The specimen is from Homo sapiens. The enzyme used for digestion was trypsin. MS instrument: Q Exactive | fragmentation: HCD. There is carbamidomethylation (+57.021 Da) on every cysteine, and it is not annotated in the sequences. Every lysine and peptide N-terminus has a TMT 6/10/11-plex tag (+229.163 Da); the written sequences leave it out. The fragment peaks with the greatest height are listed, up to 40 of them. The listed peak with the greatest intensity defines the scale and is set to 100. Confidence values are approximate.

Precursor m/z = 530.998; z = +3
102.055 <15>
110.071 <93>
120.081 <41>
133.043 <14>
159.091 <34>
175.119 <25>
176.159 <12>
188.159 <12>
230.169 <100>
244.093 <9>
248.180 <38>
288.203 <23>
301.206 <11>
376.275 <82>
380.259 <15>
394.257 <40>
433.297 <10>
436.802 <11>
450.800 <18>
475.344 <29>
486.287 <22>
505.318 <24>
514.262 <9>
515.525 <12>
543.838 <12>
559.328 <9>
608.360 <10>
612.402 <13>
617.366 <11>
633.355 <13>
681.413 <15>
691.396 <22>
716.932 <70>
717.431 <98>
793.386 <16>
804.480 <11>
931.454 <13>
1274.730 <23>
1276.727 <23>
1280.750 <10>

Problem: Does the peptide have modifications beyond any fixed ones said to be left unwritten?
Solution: Negative.

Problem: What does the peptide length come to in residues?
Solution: A total of 7 residues.

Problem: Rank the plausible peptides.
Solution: AKELWEK [99%]

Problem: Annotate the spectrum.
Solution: {"102.06": "immonium E", "159.09": "immonium W", "230.17": "cleaved tag", "301.21": "b1", "376.28": "y1", "394.26": "b3^2", "450.80": "b4^2", "505.32": "y2", "543.84": "b5^2", "608.36": "b6^2", "691.40": "y3", "804.48": "y4"}

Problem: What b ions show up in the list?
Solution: b1, b3, b4, b5 and b6.

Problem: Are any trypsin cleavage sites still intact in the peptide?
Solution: 1: after K2.